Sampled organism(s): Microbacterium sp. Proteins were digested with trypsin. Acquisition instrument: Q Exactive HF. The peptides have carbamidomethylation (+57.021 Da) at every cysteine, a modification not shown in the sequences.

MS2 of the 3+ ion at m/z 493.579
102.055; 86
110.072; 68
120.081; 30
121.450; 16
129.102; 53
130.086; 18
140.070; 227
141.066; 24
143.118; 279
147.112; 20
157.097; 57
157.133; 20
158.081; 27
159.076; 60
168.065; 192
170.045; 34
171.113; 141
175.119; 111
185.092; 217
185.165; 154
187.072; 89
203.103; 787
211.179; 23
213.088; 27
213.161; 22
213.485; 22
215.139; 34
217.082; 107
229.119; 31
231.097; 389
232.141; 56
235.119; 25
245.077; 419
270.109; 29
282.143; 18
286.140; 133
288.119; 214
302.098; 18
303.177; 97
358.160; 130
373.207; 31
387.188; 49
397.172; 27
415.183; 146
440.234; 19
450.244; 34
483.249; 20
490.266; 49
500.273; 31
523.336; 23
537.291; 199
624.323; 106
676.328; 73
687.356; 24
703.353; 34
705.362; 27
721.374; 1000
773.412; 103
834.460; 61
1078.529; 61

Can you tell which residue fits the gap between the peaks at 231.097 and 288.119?
The residue mass of glycine (G) is 57.021, which matches the gap of 57.022.

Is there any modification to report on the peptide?
No.

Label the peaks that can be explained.
175.119 y1+
232.141 y2+
303.177 y3+
440.234 y4+
537.291 y5+
624.323 y6+
721.374 y7+
834.460 y8+
1078.529 y10+
231.097 b2+
288.119 b3+
703.353 y7-H2O+
213.088 b2-H2O+
270.109 b3-H2O+
203.103 a2+
143.118 int GI-CO
157.097 int PS-CO
159.076 int EG-CO
171.113 int GI
185.092 int PS
187.072 int EG
217.082 int DE-CO
229.119 int ID
235.119 int PH
245.077 int DE
282.143 int PSP
286.140 int GID
358.160 int IDE
415.183 int EGID
102.055 imm(E)
110.072 imm(H)

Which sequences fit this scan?
TEGIDELPSPHAGR
Assignment confidence: confident